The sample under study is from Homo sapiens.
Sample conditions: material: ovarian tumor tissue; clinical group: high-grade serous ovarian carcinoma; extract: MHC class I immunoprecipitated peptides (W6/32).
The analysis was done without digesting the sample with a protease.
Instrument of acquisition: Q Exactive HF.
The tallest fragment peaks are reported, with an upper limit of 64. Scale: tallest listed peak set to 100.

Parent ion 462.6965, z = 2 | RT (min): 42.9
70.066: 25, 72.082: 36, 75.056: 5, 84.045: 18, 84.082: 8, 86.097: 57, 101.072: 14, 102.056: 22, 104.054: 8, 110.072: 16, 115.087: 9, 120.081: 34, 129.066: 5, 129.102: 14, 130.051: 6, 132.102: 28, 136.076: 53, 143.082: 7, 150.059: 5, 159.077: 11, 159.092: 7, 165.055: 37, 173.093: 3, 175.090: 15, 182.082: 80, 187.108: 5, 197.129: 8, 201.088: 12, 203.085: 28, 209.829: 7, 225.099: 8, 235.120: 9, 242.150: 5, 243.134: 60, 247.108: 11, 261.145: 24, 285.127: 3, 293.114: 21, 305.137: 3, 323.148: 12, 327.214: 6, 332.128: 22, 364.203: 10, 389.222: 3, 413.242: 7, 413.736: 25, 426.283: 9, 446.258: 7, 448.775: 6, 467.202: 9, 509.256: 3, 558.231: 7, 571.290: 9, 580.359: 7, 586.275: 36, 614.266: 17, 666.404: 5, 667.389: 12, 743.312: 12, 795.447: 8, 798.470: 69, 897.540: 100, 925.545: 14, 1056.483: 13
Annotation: 182.082 [y1], 323.148 [b3], 467.202 [b5], 614.266 [b6], 743.312 [b7], 293.114 [y2-H2O], 305.137 [b3-H2O], 225.099 [b5-H2O 2+], 586.275 [a6], 84.045 [imm. E-H2O], 101.072 [imm. Q], 102.056 [imm. E], 110.072 [imm. H], 120.081 [imm. F], 136.076 [imm. Y]
Sequence: GQHSGFEY (confidence 0.98)
Mods: none
Intensity explained: 31%
Cleavages seen: 4 of 7
Precursor neutral mass: 923.378 Da
Order taken from the database: G1-H3, S4-G5